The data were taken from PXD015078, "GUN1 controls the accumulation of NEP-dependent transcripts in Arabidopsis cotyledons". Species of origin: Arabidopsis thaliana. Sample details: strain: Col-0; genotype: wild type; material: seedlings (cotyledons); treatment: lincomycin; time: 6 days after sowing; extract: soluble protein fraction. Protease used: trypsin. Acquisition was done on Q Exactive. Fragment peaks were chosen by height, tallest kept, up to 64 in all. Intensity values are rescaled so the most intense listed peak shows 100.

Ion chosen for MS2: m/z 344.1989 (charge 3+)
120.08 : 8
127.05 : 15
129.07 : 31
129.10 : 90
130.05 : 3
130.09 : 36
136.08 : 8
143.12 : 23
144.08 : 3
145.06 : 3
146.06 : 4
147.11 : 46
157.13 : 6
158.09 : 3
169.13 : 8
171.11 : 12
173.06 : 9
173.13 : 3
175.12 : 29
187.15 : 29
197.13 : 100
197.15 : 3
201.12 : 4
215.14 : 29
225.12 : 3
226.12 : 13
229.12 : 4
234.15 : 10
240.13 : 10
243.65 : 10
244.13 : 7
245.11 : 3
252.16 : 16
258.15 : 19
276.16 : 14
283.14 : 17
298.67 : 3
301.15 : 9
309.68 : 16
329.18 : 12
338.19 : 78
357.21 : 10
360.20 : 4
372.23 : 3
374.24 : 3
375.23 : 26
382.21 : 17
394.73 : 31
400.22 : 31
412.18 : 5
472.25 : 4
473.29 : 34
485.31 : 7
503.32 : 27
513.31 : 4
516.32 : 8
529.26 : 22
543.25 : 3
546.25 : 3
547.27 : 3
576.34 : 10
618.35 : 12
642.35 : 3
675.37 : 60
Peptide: EILGDKVEK (confidence 0.99)
Modified residues: none; Formula: C45H79N11O16; Calculated mass: 1029.5706 Da; Intensity explained: 60%; Bonds covered: 7 of 8; Precursor neutral mass: 1029.575 Da
Matched peaks: 129.10 y1-H2O | 130.09 y1-NH3 | 143.12 internal LG-CO | 145.06 internal GD-CO | 147.11 y1 | 171.11 internal LG | 173.06 internal GD | 201.12 internal VE-CO | 215.14 a2 | 225.12 b2-H2O | 229.12 internal VE | 243.65 y4-NH3^2 | 244.13 internal DK | 252.16 y4^2 | 258.15 y2-H2O | 276.16 y2 | 301.15 internal GDK | 309.68 y5^2 | 329.18 y6-H2O^2 | 338.19 y6^2 | 357.21 y3-H2O | 375.23 y3 | 394.73 y7^2 | 400.22 internal GDKV | 485.31 y4-H2O | 503.32 y4 | 618.35 y5 | 675.37 y6